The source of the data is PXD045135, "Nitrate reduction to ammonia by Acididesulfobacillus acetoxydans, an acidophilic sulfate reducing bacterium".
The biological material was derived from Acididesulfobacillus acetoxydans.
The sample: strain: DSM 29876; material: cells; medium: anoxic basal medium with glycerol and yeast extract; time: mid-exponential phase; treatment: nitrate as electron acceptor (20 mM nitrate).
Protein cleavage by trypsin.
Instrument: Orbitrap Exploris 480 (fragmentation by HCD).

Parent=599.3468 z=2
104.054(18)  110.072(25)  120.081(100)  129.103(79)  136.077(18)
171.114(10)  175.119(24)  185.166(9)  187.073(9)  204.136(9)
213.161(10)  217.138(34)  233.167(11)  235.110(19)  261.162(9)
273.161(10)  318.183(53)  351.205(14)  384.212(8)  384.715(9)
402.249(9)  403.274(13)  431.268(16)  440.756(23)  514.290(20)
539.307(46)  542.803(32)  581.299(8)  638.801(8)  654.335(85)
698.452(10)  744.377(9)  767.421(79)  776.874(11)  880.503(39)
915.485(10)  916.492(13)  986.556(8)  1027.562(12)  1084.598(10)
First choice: LGFLIDHLNR
Confidence: 99%
Mods: none
Theoretical neutral mass: 1196.6666 Da
Backbone bonds with an ion: 8 of 9
Protein: Winged helix-turn-helix DNA-binding domain protein (DEACI_4034, A0A8S0X1L1)
Taxon: Acididesulfobacillus acetoxydans
Measured neutral mass: 1196.679 Da
Labelled peaks: {"imm. H": 110.072, "imm. F": 120.081, "b2": 171.114, "y1": 175.119, "FL-28 internal": 233.167, "FL internal": 261.162, "b3": 318.183, "y6(2+)": 384.212, "y3": 402.249, "a4": 403.274, "b4": 431.268, "y7(2+)": 440.756, "y8(2+)": 514.290, "y4": 539.307, "y9(2+)": 542.803, "y5": 654.335, "y6": 767.421, "y7": 880.503, "y9": 1084.598}